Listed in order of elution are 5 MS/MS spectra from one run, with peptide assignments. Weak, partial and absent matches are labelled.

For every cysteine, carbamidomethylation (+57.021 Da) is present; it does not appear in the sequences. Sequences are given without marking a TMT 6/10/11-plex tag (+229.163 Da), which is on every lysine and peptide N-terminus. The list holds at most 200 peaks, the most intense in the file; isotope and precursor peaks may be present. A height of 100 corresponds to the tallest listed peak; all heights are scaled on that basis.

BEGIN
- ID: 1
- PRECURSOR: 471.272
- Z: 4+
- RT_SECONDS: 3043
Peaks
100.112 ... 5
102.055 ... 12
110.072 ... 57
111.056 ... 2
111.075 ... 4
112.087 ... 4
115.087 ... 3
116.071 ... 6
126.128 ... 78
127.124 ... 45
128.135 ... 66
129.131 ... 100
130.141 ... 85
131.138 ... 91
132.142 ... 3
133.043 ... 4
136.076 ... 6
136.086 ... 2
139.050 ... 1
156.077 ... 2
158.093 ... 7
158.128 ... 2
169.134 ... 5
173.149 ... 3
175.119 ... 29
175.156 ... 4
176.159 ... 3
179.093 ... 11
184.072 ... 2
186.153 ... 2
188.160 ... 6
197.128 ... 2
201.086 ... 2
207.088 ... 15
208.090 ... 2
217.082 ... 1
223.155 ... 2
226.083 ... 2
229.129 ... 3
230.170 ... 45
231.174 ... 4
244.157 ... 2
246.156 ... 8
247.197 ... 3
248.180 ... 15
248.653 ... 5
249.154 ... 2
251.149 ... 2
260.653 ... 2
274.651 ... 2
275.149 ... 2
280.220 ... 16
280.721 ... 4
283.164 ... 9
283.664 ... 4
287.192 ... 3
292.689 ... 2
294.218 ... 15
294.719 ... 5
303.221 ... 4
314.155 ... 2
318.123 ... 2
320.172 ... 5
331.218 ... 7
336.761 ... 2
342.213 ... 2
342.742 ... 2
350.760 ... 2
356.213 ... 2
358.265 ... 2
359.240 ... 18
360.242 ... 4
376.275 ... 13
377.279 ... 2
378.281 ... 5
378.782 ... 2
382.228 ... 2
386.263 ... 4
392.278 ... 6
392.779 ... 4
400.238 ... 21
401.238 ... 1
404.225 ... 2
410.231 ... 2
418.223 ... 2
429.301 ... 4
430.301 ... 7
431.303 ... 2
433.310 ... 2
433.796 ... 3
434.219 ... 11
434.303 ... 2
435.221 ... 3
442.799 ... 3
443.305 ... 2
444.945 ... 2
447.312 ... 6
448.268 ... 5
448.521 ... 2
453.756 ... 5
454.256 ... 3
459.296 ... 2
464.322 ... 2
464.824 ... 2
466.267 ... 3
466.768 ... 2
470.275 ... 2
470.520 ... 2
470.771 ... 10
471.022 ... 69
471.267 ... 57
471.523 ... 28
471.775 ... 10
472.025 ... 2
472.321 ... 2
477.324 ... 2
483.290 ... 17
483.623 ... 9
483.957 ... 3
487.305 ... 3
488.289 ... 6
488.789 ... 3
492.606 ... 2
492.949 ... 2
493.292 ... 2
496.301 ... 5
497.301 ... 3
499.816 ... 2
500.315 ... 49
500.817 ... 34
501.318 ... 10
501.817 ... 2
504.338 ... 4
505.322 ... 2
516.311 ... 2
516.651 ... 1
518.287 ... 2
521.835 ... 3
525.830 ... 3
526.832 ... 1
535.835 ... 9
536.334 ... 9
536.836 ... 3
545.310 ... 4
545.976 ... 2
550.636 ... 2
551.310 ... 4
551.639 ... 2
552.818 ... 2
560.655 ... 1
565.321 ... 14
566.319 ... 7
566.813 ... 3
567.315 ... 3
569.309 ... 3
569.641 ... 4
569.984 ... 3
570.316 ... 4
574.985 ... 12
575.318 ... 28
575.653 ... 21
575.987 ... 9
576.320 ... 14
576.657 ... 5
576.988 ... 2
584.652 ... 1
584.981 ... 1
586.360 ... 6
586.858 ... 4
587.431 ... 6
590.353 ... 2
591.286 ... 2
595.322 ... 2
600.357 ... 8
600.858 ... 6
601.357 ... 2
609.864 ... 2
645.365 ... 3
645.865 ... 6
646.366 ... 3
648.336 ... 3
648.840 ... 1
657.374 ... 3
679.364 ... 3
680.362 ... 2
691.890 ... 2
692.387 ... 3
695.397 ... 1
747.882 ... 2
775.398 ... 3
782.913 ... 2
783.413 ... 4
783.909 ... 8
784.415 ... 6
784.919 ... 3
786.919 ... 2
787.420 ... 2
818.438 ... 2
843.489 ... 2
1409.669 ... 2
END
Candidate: KICDKDVCR with an M+1 precursor
Confidence: 70%
Lower-ranked matches: none
Annotation: 175.119: y1 +R; 434.219: y3 +VC; 453.756: y5^2+ +KD; 591.286: y7^2+ +CD; 587.431: b1 +K; 294.218: b1^2+; 350.760: b2^2+ +I; 488.289: b4^2+ +CD; 444.945: b5^3+ +K; 483.290: b6^3+ +D; 516.311: b7^3+ +V; 158.093: y1-17; 318.123: y2-17; 471.022: prec^4+; 112.087: Imm-R-17; 133.043: Imm-C(cam); 230.170: tag ion; 126.128: tag reporter; 127.124: tag reporter; 128.135: tag reporter; 129.131: tag reporter; 130.141: tag reporter; 131.138: tag reporter; 132.142: tag reporter M+1; 231.174: tag ion M+1; 294.719: b1^2+ M+1; 435.221: y3 M+1; 454.256: y5^2+ M+1; 483.623: b6^3+ M+1; 483.957: b6^3+ M+2; 488.789: b4^2+ M+1

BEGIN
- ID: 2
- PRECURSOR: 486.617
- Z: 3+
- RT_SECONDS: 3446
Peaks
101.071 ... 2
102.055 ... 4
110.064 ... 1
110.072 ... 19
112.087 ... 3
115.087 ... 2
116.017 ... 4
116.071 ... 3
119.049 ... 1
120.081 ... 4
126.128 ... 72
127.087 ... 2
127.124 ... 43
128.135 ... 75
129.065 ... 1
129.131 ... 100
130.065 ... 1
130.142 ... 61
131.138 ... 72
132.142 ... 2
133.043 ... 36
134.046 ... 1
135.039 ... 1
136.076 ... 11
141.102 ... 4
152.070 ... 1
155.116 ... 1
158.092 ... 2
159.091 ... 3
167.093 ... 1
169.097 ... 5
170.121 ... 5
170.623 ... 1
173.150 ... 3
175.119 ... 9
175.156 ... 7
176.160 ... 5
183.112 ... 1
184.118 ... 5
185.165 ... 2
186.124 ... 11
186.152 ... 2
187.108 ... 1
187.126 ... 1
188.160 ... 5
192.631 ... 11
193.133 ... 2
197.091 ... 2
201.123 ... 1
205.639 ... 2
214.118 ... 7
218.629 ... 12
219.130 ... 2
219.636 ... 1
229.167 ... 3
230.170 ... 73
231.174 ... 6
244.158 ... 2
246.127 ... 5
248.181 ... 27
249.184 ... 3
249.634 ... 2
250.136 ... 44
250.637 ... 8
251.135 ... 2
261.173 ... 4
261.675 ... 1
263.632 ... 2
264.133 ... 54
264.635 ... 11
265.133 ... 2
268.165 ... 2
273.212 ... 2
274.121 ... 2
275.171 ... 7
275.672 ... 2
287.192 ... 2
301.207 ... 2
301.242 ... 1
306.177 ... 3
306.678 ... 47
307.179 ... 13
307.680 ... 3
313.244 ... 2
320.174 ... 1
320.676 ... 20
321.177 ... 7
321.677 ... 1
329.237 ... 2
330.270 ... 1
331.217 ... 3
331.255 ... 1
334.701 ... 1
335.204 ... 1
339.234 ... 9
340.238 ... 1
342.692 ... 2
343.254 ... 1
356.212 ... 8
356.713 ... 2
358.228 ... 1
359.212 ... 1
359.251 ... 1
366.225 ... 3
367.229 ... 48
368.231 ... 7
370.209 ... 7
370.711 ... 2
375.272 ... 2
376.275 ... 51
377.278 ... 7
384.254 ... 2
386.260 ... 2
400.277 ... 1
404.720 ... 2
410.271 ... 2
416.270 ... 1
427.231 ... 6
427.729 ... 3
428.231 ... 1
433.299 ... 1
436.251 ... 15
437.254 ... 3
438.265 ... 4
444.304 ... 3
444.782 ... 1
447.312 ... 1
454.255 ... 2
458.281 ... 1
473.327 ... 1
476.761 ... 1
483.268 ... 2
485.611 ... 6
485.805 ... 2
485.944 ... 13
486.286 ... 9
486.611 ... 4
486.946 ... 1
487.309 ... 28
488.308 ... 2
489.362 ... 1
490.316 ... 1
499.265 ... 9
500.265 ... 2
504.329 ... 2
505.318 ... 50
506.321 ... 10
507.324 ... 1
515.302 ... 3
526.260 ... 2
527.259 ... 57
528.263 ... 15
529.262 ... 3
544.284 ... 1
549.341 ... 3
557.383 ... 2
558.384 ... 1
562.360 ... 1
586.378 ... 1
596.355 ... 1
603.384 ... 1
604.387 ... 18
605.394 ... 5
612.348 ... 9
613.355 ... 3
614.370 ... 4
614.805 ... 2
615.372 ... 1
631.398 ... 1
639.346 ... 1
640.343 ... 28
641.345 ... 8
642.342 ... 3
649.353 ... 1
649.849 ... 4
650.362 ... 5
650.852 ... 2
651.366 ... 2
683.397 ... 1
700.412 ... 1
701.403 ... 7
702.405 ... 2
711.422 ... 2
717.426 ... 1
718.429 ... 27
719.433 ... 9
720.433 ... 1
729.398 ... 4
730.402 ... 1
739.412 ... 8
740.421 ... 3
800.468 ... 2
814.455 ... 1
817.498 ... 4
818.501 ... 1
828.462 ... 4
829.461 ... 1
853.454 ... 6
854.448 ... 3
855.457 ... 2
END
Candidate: HCLVNVEK with an M+1 precursor
Confidence: 99%
Lower-ranked matches: none
Annotation: 376.275: y1 +K; 505.318: y2 +E; 604.387: y3 +V; 718.429: y4 +N; 817.498: y5 +V; 367.229: b1 +H; 184.118: b1^2+; 527.259: b2 +C; 264.133: b2^2+; 640.343: b3 +L; 320.676: b3^2+; 739.412: b4 +V; 370.209: b4^2+; 853.454: b5 +N; 427.231: b5^2+; 476.761: b6^2+ +V; 359.251: y1-17; 487.309: y2-18; 244.158: y2-18^2+; 586.378: y3-18; 700.412: y4-18; 701.403: y4-17; 800.468: y5-17; 339.234: a1; 499.265: a2; 612.348: a3; 486.286: prec^3+; 186.124: internal VN-28; 214.118: internal VN; 246.127: internal CL-28; 274.121: internal CL; 102.055: Imm-E; 110.072: Imm-H; 133.043: Imm-C(cam); 230.170: tag ion; 126.128: tag reporter; 127.124: tag reporter; 128.135: tag reporter; 129.131: tag reporter; 130.142: tag reporter; 131.138: tag reporter; 132.142: tag reporter M+1; 134.046: Imm-C(cam) M+1; 187.126: internal VN-28 M+1; 231.174: tag ion M+1; 264.635: b2^2+ M+1; 265.133: b2^2+ M+2; 321.177: b3^2+ M+1; 321.677: b3^2+ M+2; 340.238: a1 M+1; 368.231: b1 M+1; 370.711: b4^2+ M+1; 377.278: y1 M+1; 427.729: b5^2+ M+1; 428.231: b5^2+ M+2; 488.308: y2-18 M+1; 500.265: a2 M+1; 506.321: y2 M+1; 507.324: y2 M+2; 528.263: b2 M+1; 529.262: b2 M+2; 605.394: y3 M+1; 613.355: a3 M+1; 641.345: b3 M+1; 702.405: y4-17 M+1; 719.433: y4 M+1; 720.433: y4 M+2; 740.421: b4 M+1; 818.501: y5 M+1

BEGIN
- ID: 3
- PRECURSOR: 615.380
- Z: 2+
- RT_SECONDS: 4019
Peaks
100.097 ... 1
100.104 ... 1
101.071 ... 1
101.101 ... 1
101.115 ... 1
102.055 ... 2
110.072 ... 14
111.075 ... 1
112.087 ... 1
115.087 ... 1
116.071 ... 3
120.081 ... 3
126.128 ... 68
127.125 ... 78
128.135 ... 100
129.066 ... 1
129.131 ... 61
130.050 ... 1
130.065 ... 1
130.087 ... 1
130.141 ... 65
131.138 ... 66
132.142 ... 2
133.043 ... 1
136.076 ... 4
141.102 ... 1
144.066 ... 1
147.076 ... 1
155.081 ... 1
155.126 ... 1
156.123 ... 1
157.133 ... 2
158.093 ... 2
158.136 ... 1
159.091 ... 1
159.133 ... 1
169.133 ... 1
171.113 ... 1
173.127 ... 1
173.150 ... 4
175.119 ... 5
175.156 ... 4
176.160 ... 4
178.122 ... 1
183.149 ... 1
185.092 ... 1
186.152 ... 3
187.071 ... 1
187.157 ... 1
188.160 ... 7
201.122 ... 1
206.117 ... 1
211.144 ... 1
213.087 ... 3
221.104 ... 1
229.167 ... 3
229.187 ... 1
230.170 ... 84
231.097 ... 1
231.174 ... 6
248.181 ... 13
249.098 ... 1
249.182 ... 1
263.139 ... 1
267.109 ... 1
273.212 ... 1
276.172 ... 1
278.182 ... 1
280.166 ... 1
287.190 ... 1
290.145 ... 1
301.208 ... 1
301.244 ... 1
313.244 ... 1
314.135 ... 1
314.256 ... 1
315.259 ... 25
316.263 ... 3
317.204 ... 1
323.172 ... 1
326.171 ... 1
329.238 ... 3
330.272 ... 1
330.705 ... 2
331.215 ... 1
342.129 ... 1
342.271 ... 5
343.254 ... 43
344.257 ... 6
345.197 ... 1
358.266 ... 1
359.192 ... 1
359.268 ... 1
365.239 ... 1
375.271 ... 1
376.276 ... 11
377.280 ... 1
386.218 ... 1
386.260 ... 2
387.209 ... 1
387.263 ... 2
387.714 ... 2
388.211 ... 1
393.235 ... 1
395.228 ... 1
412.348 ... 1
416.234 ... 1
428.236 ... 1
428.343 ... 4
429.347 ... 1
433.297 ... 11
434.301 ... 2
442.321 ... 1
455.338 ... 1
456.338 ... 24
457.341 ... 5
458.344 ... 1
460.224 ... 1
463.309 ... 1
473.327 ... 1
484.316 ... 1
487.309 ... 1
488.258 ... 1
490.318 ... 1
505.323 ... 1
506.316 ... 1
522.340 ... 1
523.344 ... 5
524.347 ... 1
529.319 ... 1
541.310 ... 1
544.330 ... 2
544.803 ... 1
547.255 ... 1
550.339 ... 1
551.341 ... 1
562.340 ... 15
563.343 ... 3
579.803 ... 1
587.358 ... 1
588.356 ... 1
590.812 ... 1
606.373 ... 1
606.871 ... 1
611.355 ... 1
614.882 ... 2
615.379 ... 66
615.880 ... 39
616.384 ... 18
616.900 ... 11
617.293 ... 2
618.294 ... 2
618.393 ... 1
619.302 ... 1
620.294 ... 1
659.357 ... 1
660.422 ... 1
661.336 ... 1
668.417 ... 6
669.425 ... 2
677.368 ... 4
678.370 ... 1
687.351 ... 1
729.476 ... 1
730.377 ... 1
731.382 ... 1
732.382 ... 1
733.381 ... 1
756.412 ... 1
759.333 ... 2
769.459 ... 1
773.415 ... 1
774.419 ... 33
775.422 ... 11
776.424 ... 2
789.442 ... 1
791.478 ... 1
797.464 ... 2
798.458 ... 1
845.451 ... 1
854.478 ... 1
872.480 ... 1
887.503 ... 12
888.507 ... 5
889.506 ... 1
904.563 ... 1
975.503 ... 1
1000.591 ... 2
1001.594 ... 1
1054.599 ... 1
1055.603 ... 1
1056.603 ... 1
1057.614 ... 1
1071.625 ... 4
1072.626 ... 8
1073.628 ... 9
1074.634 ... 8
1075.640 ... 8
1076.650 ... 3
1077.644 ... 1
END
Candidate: ILPDEGK
Confidence: 99%
Lower-ranked matches: none
Annotation: 376.276: y1 +K; 433.297: y2 +G; 562.340: y3 +E; 677.368: y4 +D; 774.419: y5 +P; 387.714: y5^2+; 887.503: y6 +L; 343.254: b1 +I; 456.338: b2 +L; 668.417: b4 +PD; 797.464: b5 +E; 854.478: b6 +G; 358.266: y1-18; 544.330: y3-18; 659.357: y4-18; 756.412: y5-18; 315.259: a1; 428.343: a2; 606.373: prec-18^2+; 615.379: prec^2+; 183.149: internal LP-28; 185.092: internal PD-28; 187.071: internal EG; 211.144: internal LP; 213.087: internal PD; 326.171: internal LPD; 342.129: internal PDE; 102.055: Imm-E; 230.170: tag ion; 126.128: tag reporter; 127.125: tag reporter; 128.135: tag reporter; 129.131: tag reporter; 130.141: tag reporter; 131.138: tag reporter; 132.142: tag reporter M+1; 231.174: tag ion M+1; 316.263: a1 M+1; 344.257: b1 M+1; 377.280: y1 M+1; 429.347: a2 M+1; 434.301: y2 M+1; 457.341: b2 M+1; 458.344: b2 M+2; 563.343: y3 M+1; 606.871: prec-18^2+ M+1; 615.880: prec^2+ M+1; 616.384: prec^2+ M+2; 669.425: b4 M+1; 678.370: y4 M+1; 775.422: y5 M+1; 776.424: y5 M+2; 888.507: y6 M+1; 889.506: y6 M+2

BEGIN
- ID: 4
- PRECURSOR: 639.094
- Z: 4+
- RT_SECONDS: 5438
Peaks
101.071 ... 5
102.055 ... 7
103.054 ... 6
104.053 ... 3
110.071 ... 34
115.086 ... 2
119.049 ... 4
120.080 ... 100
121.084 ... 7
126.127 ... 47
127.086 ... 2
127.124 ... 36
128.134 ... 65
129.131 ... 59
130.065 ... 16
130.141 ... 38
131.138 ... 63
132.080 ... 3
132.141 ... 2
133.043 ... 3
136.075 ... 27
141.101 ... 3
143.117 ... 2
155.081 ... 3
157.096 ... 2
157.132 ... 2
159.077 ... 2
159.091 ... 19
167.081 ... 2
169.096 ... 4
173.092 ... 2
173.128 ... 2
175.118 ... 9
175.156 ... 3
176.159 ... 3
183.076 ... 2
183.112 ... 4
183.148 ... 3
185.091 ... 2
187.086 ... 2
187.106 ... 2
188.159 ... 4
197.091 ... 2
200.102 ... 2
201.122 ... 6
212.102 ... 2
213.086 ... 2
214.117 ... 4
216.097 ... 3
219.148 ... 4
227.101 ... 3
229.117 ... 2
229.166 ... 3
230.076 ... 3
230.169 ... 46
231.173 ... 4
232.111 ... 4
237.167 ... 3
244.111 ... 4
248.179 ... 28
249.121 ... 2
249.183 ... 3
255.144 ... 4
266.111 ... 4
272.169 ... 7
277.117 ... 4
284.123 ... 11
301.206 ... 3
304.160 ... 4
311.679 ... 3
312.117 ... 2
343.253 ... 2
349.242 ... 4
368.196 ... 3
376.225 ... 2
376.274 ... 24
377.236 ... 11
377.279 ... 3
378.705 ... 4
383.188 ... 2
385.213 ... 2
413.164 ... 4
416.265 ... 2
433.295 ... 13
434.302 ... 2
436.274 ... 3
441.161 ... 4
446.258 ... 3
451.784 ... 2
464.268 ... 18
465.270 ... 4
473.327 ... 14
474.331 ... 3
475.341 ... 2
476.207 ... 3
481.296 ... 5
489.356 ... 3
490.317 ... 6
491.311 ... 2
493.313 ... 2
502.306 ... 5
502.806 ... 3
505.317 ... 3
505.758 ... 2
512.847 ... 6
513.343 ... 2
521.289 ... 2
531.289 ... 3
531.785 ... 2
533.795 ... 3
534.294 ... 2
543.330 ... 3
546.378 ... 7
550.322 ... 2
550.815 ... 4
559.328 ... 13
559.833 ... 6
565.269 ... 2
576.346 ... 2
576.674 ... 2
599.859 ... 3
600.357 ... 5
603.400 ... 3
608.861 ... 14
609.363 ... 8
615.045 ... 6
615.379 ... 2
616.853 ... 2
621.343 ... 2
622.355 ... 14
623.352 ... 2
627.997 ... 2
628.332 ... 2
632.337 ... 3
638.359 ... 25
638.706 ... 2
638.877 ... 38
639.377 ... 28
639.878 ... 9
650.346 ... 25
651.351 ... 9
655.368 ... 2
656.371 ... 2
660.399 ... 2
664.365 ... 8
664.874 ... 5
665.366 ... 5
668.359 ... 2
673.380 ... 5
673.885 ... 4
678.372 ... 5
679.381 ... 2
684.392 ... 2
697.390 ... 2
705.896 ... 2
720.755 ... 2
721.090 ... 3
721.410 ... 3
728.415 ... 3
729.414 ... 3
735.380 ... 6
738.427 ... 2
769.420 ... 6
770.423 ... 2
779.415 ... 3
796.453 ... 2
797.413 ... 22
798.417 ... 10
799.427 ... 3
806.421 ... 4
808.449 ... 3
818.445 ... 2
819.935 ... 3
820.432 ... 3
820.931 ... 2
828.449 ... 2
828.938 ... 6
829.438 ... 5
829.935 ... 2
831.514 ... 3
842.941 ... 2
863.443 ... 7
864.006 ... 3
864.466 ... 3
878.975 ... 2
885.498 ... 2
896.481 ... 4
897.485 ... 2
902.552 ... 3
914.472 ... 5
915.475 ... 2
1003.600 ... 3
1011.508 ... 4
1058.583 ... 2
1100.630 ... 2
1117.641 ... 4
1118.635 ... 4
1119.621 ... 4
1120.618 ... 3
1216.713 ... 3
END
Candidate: none found

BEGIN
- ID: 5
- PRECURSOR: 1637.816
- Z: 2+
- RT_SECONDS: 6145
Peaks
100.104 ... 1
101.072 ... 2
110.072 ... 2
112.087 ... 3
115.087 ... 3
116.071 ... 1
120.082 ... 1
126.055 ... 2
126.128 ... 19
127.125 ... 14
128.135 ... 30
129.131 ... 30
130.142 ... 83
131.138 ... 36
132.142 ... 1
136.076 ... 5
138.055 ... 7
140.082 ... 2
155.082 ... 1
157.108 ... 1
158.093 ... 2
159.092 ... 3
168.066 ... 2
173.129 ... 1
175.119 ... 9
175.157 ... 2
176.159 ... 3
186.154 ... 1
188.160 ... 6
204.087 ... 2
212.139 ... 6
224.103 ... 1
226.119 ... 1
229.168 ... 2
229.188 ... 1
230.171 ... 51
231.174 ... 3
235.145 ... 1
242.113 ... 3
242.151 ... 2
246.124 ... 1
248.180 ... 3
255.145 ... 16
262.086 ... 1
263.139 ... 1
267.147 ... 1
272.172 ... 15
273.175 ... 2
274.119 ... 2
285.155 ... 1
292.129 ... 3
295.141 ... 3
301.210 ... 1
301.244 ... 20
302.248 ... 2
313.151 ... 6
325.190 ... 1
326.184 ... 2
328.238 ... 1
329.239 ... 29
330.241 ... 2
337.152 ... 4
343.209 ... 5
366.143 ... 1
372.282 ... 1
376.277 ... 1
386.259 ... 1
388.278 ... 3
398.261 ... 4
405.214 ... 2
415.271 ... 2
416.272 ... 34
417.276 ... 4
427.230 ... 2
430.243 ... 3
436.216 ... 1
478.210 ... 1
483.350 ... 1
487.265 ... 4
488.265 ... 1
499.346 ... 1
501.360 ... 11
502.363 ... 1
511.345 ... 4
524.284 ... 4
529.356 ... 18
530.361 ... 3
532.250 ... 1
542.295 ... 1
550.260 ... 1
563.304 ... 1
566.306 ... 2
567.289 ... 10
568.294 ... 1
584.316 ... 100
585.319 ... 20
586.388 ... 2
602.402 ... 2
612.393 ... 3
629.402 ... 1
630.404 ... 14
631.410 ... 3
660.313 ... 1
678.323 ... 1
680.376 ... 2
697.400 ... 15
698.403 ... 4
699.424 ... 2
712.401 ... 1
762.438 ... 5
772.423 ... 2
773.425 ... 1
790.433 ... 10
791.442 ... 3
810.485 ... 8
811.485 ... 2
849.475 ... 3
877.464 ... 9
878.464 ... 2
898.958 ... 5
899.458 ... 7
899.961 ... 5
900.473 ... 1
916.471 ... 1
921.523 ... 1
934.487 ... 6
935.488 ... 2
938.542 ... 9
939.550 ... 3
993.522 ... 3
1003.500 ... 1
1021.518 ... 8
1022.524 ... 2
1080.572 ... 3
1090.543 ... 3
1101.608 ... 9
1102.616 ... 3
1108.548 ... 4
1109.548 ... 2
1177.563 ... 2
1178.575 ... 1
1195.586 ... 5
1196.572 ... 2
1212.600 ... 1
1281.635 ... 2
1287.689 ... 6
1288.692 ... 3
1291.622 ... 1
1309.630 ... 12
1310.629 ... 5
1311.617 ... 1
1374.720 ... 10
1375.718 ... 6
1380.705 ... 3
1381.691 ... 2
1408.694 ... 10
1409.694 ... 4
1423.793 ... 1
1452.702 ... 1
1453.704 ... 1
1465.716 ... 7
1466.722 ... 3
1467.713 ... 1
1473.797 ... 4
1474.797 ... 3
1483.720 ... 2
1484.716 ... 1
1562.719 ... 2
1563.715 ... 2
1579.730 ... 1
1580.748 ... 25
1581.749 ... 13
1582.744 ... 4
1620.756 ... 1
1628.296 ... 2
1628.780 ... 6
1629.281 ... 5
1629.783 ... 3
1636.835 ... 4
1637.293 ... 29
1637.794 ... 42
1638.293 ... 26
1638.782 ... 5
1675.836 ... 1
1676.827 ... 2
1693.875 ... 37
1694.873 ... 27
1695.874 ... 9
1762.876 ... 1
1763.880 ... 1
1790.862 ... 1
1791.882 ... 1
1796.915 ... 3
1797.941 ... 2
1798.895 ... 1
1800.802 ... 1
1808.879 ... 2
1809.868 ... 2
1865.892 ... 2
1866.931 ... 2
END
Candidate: VSITCSGSSSNVGN(deam)GYVSWYQLIPGSAPR with an M+1 precursor
Confidence: 90%
Lower-ranked matches: none
Annotation: 175.119: y1 +R; 272.172: y2 +P; 343.209: y3 +A; 430.243: y4 +S; 487.265: y5 +G; 584.316: y6 +P; 697.400: y7 +I; 810.485: y8 +L; 938.542: y9 +Q; 1101.608: y10 +Y; 1287.689: y11 +W; 1374.720: y12 +S; 1473.797: y13 +V; 1693.875: y15 +GY; 329.239: b1 +V; 416.272: b2 +S; 529.356: b3 +I; 630.404: b4 +T; 790.433: b5 +C; 877.464: b6 +S; 934.487: b7 +G; 1021.518: b8 +S; 1108.548: b9 +S; 1195.586: b10 +S; 1309.630: b11 +N; 1408.694: b12 +V; 1465.716: b13 +G; 1580.748: b14 +N(deam); 157.108: y1-18; 158.093: y1-17; 255.145: y2-17; 326.184: y3-17; 566.306: y6-18; 567.289: y6-17; 680.376: y7-17; 921.523: y9-17; 398.261: b2-18; 511.345: b3-18; 612.393: b4-18; 772.423: b5-18; 916.471: b7-18; 1003.500: b8-18; 1090.543: b9-18; 1177.563: b10-18; 1291.622: b11-18; 301.244: a1; 388.278: a2; 501.360: a3; 762.438: a5; 849.475: a6; 993.522: a8; 1281.635: a11; 1380.705: a12; 1628.296: prec-18^2+; 155.082: internal PG; 224.103: internal PGS-18; 235.145: internal YV-28; 242.113: internal PGS; 242.151: internal QL; 246.124: internal SW-28; 262.086: internal TC; 263.139: internal YV; 274.119: internal SW; 292.129: internal YQ; 313.151: internal PGSA; 405.214: internal YQL; 478.210: internal WYQ; 101.072: Imm-Q; 112.087: Imm-R-17; 136.076: Imm-Y; 159.092: Imm-W; 230.171: tag ion; 126.128: tag reporter; 127.125: tag reporter; 128.135: tag reporter; 129.131: tag reporter; 130.142: tag reporter; 131.138: tag reporter; 132.142: tag reporter M+1; 231.174: tag ion M+1; 273.175: y2 M+1; 302.248: a1 M+1; 330.241: b1 M+1; 417.276: b2 M+1; 488.265: y5 M+1; 502.363: a3 M+1; 530.361: b3 M+1; 568.294: y6-17 M+1; 585.319: y6 M+1; 631.410: b4 M+1; 698.403: y7 M+1; 773.425: b5-18 M+1; 791.442: b5 M+1; 811.485: y8 M+1; 878.464: b6 M+1; 935.488: b7 M+1; 939.550: y9 M+1; 1022.524: b8 M+1; 1102.616: y10 M+1; 1109.548: b9 M+1; 1178.575: b10-18 M+1; 1288.692: y11 M+1; 1310.629: b11 M+1; 1375.718: y12 M+1; 1409.694: b12 M+1; 1466.722: b13 M+1; 1467.713: b13 M+2; 1474.797: y13 M+1; 1581.749: b14 M+1; 1582.744: b14 M+2; 1694.873: y15 M+1; 1695.874: y15 M+2

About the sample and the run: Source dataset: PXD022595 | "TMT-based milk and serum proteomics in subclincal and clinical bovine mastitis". The sample under study is from Bos taurus. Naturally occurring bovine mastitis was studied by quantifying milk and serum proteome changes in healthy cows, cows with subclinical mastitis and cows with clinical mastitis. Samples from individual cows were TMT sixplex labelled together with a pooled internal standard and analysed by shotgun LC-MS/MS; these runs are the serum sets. The proteins had been digested by trypsin. These spectra were measured on Q Exactive.